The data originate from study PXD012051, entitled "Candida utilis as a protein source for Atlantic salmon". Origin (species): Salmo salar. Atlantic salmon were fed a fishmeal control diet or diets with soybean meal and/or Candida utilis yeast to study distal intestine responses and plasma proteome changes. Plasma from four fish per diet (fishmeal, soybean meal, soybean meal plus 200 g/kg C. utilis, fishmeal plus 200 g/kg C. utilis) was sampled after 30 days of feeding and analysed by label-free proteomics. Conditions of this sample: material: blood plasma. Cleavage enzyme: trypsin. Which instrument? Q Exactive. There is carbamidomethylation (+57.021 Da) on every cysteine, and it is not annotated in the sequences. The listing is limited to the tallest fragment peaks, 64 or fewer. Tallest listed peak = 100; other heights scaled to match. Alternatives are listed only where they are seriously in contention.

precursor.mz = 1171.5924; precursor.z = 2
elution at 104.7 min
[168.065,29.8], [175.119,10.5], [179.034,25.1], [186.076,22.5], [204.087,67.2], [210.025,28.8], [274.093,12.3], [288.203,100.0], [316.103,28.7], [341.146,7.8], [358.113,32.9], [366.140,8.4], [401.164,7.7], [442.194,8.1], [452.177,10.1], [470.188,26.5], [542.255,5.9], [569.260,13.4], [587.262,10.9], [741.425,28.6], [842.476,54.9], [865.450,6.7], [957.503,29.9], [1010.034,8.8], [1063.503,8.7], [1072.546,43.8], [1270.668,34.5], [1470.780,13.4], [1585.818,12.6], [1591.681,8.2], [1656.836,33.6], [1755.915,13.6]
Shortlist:
* VEGDSVVADSLVVDDTPAAVDIR (prob. 0.99)
Mods: none | Molecular formula: C99H164N26O39 | Error: +2.3 ppm | Explained intensity: 58% | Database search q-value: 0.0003 | Species: Salmo salar | Order not fixed by the main ion series: V1-D4, S5-V6, S10-V13, P17-D21
Marked peaks:
175.119  y(1)+
288.203  y(2)+
401.164  b(4)+
470.188  b(5)-H2O+
569.260  b(6)-H2O+
587.262  b(6)+
741.425  y(7)+
842.476  y(8)+
957.503  y(9)+
1072.546  y(10)+
1270.668  b(13)+
1470.780  y(14)+
1585.818  y(15)+
1656.836  y(16)+
1755.915  y(17)+